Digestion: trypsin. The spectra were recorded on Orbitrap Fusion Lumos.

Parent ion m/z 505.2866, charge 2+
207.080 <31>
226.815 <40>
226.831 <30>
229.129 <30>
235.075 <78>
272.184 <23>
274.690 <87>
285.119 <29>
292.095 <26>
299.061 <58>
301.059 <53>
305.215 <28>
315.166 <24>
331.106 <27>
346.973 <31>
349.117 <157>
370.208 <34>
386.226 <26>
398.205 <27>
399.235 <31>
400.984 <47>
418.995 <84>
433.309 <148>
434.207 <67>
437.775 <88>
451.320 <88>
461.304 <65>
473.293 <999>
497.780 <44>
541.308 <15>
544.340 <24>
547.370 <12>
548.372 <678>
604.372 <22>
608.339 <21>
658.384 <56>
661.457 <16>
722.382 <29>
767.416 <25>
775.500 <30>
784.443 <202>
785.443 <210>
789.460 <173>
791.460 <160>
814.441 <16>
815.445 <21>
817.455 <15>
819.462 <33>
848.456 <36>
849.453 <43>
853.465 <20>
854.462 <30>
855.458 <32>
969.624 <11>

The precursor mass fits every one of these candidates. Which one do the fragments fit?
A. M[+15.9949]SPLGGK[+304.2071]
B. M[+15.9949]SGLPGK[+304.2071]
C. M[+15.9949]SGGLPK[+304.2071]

C
Count of matched b and y ions: 3 for A, 4 for B and 7 for C.

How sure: 0.99
Interpreted peaks: 548.372 y2 | 349.117 b4 | 433.309 y1-H2O | 451.320 y1 | 235.075 b2 | 207.080 a2 | 775.500 y5 | 285.119 b4-CH4SO | 305.215 tag ion | 398.205 b5-CH4SO | 331.106 b4-H2O | 292.095 b3 | 315.166 SGGL internal | 661.457 y3